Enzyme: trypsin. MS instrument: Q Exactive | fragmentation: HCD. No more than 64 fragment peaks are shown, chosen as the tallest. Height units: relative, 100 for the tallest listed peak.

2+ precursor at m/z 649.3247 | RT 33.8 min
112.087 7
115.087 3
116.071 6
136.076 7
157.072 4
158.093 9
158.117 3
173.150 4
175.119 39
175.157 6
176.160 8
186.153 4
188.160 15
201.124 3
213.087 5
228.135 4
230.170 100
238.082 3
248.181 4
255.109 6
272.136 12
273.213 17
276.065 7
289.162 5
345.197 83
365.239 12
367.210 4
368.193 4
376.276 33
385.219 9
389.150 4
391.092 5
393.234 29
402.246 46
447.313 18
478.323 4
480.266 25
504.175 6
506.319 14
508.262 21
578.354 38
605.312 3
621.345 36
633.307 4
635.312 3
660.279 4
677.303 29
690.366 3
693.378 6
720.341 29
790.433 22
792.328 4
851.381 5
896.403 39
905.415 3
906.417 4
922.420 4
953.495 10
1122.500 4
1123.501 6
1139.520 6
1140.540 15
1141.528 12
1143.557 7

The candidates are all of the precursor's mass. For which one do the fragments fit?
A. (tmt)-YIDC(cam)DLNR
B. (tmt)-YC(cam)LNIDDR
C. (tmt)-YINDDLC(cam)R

Answer: A
Matched b and y ions stand at 10 for A, 3 for B and 5 for C.

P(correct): 0.99
Assignments: 175.119 -> y1 | 289.162 -> y2 | 402.246 -> y3 | 677.303 -> y5 | 792.328 -> y6 | 905.415 -> y7 | 393.234 -> b1 | 506.319 -> b2 | 621.345 -> b3 | 896.403 -> b5 | 158.093 -> y1-NH3 | 272.136 -> y2-NH3 | 385.219 -> y3-NH3 | 660.279 -> y5-NH3 | 365.239 -> a1 | 478.323 -> a2 | 389.150 -> internal IDC(cam) | 391.092 -> internal DC(cam)D | 504.175 -> internal IDC(cam)D | 112.087 -> imm(R-NH3) | 136.076 -> imm(Y) | 230.170 -> cleaved tag | 906.417 -> y7 M+1
Likely also present: (tmt)-DYPDMAK(tmt) [z=2] - 376.276 -> y1 | 447.313 -> y2 | 508.262 -> b2 | 578.354 -> y3 | 605.312 -> b3 | 693.378 -> y4 | 720.341 -> b4 | 790.433 -> y5 | 851.381 -> b5 | 922.420 -> b6 | 953.495 -> y6